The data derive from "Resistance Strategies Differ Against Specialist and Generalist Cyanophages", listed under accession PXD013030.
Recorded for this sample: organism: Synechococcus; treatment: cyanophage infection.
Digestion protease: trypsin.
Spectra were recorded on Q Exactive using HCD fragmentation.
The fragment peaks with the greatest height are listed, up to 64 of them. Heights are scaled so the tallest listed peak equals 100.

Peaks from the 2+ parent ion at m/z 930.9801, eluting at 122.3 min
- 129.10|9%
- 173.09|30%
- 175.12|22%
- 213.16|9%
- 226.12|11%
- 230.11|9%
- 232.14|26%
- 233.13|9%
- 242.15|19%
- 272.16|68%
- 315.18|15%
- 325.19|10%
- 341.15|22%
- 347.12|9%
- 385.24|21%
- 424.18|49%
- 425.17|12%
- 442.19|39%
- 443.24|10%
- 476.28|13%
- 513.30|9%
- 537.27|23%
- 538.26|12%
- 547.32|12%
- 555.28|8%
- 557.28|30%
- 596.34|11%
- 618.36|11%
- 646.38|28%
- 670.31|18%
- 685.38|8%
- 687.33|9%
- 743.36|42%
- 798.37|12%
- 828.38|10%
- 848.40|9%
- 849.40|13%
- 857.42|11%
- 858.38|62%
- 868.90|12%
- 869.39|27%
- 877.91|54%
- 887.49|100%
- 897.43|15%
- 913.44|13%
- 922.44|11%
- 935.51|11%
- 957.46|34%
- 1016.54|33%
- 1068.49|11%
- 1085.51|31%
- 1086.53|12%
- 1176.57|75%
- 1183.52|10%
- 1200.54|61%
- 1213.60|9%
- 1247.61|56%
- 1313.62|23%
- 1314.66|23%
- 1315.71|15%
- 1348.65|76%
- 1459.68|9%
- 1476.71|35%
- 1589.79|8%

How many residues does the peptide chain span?
18 residues in total.

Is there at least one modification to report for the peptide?
Yes, it carries carbamidomethylation on C8.

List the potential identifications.
TAVLQTAC(+57.02)EPATAASTIR
Match probability: 0.99
Not ruled out: n/a

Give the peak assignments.
173.09	b2
175.12	y1
213.16	int. VL
230.11	int. QT
242.15	int. LQ
272.16	b3
385.24	b4
476.28	y4
513.30	b5
547.32	y5
596.34	b6-H2O
618.36	y6
685.38	b7
887.49	y9
1016.54	y10
1176.57	y11
1247.61	y12
1348.65	y13
1459.68	y14-NH3
1476.71	y14
1589.79	y15